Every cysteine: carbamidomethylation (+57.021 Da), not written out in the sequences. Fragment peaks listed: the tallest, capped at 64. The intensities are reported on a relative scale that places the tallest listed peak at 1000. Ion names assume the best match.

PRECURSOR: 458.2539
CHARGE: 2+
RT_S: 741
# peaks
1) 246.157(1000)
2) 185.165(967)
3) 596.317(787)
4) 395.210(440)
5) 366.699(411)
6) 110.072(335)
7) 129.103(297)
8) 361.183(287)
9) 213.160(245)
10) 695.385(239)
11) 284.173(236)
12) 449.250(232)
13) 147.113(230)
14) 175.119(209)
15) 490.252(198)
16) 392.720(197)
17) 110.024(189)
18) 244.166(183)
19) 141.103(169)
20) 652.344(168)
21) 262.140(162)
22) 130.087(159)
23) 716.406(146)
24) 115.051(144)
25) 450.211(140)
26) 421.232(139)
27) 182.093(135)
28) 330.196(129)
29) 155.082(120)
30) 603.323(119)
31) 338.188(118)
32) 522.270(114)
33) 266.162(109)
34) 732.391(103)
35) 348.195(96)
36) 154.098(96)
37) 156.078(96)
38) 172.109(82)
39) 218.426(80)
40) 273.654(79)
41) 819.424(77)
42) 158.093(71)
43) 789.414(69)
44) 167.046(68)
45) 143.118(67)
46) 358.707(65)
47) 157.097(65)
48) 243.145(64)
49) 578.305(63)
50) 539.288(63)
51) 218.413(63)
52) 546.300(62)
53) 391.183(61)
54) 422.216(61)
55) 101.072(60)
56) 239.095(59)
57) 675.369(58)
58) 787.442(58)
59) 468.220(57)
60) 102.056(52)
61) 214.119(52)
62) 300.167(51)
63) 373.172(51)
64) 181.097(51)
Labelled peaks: 246.157 -> y2 | 361.183 -> y3 | 449.250 -> p-H2O++ | 175.119 -> y1 | 652.344 -> b5-H2O | 716.406 -> y5 | 182.093 -> b2-H2O | 603.323 -> y4 | 172.109 -> a2 | 158.093 -> y1-NH3 | 358.707 -> y5++ | 101.072 -> a1 | 787.442 -> y6
Best candidate: QALK[+114.0429]DAR (high)
Modified residues: a diglycine remnant of ubiquitin on K4
Theoretical neutral mass: 914.4934 Da
Mass error: -0.1 ppm
Intensity explained: 24%
Bonds covered: 6 of 6
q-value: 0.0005
Protein match: Transcription factor 7-like 2 (TCF7L2, Q9NQB0)
Protein positions: 170-176
Taxon: Homo sapiens
Order taken from the database: none

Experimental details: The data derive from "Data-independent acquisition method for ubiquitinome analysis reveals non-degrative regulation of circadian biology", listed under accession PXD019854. Origin (species): Homo sapiens. Recorded for this sample: strain: U2OS; material: cells; treatment: MG132 (proteasome inhibitor); dose: 10 µM; time: 4 h; medium: DMEM with 10% fetal bovine serum; extract: diGly (K-ε-GG) antibody enrichment; fraction: pool P2. The proteins had been digested by trypsin. Instrument: Q Exactive; fragmentation: HCD.